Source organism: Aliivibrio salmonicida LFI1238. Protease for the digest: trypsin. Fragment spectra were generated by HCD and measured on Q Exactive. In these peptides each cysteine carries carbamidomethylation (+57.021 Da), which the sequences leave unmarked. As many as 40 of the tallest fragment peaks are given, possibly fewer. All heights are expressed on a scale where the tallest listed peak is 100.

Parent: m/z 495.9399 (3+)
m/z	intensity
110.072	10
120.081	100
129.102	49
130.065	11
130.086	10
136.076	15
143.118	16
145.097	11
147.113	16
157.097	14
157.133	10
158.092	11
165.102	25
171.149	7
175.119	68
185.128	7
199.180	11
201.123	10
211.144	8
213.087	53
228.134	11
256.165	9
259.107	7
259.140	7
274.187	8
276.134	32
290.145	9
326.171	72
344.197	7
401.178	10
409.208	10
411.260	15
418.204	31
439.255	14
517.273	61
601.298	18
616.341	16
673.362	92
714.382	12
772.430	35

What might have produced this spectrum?
FQPDLIVGVVQDR 99%

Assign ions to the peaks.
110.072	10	none
120.081	100	imm F
129.102	49	internal-VG-CO
130.065	11	none
130.086	10	none
136.076	15	none
143.118	16	none
145.097	11	none
147.113	16	none
157.097	14	internal-VG
157.133	10	none
158.092	11	y1-NH3
165.102	25	none
171.149	7	none
175.119	68	y1
185.128	7	none
199.180	11	none
201.123	10	none
211.144	8	none
213.087	53	internal-PD
228.134	11	internal-VQ
256.165	9	internal-VGV
259.107	7	b2-NH3
259.140	7	y4 2+
274.187	8	none
276.134	32	b2
290.145	9	y2
326.171	72	internal-PDL
344.197	7	none
401.178	10	y3-NH3
409.208	10	none
411.260	15	none
418.204	31	y3
439.255	14	internal-PDLI
517.273	61	y4
601.298	18	b5
616.341	16	y5
673.362	92	y6
714.382	12	b6
772.430	35	y7

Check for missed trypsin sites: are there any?
Count: 0.